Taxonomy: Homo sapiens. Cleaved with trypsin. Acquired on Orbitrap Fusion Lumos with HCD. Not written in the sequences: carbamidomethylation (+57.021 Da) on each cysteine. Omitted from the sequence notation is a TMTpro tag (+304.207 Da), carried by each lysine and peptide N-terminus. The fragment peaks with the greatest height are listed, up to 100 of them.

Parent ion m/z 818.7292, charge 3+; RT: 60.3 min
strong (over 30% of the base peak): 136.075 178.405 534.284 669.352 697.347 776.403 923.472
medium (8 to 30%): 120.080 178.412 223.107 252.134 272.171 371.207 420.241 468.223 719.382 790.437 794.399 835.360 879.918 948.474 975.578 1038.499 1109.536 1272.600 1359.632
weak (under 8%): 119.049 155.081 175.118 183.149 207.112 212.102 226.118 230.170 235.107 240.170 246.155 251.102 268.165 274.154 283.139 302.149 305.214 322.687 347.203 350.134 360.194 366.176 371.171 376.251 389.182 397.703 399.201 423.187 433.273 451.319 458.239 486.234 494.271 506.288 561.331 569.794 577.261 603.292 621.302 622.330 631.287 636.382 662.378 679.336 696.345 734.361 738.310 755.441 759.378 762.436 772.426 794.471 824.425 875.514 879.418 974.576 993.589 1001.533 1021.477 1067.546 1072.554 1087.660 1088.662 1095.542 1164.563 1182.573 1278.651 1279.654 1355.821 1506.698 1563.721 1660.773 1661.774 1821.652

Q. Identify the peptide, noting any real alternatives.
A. DNYPPGFSYADFGPQFTAR - 99%

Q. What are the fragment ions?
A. 120.080 [Imm-F], 136.075 [Imm-Y], 155.081 [internal PG], 175.118 [y1], 207.112 [internal FS-CO], 223.107 [internal SY-CO], 226.118 [internal PQ], 235.107 [internal FS], 246.155 [y2], 251.102 [internal SY], 252.134 [internal PPG], 283.139 [internal GPQ], 302.149 [internal PGF], 305.214 [intact tag], 347.203 [y3], 350.134 [internal YAD], 360.194 [y6 2+], 389.182 [internal PGFS], 399.201 [internal PPGF], 420.241 [b1], 486.234 [internal PPGFS], 494.271 [y4], 506.288 [a2], 534.284 [b2], 622.330 [y5], 669.352 [a3], 679.336 [b3-H2O], 697.347 [b3], 719.382 [y6], 759.378 [y7-NH3], 776.403 [y7], 794.399 [b4], 879.418 [y16 2+], 879.918 [y16 2+ isotope], 923.472 [y8], 948.474 [b6], 1021.477 [y9-NH3], 1038.499 [y9], 1067.546 [a7], 1095.542 [b7], 1109.536 [y10], 1164.563 [b8-H2O], 1182.573 [b8], 1272.600 [y11], 1359.632 [y12], 1506.698 [y13], 1563.721 [y14], 1660.773 [y15], 1661.774 [y15 isotope]

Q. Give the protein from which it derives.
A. Tissue alpha-L-fucosidase (FUCA1, P04066), residues 95 to 113.

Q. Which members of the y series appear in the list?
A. y1, y2, y3, y4, y5, y6, y7, y8, y9, y10, y11, y12, y13, y14, y15 and y16.

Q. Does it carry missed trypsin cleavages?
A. No, none.